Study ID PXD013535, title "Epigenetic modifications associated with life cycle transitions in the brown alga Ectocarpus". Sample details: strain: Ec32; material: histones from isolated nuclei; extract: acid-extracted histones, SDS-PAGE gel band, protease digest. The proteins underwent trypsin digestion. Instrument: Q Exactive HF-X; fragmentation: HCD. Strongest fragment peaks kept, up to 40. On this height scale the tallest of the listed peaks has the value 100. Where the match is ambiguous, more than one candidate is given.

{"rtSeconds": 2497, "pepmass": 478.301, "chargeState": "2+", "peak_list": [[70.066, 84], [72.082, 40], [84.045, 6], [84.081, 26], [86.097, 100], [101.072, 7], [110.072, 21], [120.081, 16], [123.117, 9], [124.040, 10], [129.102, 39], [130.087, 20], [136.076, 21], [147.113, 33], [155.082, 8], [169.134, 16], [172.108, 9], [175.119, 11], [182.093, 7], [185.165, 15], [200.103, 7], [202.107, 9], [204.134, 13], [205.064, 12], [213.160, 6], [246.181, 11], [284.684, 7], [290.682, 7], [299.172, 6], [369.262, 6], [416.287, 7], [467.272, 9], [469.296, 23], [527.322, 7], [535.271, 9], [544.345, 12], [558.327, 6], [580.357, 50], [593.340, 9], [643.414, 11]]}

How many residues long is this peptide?
Peptide length = 9 residues.

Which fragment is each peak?
147.11 = y1, 246.18 = y2, 416.29 = y4, 544.35 = y5, 643.41 = y6, 200.10 = b2, 129.10 = y1-H2O, 130.09 = y1-NH3, 527.32 = y5-NH3, 182.09 = b2-H2O, 593.34 = b6-H2O, 101.07 = a1, 172.11 = a2, 469.30 = parent-H2O++, 185.17 = int. LV-CO, 213.16 = int. LV, 299.17 = int. VQA, 72.08 = V immonium, 84.05 = Q-NH3 immonium, 84.08 = K-NH3 immonium, 86.10 = L/I immonium

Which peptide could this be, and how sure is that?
{"QALVQAVVK": "high, 99%"}

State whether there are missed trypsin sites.
Missed cleavages: none.

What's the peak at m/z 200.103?
The signal at m/z 200.103 corresponds to b2, namely the first 2 residues (QA), charge 1+.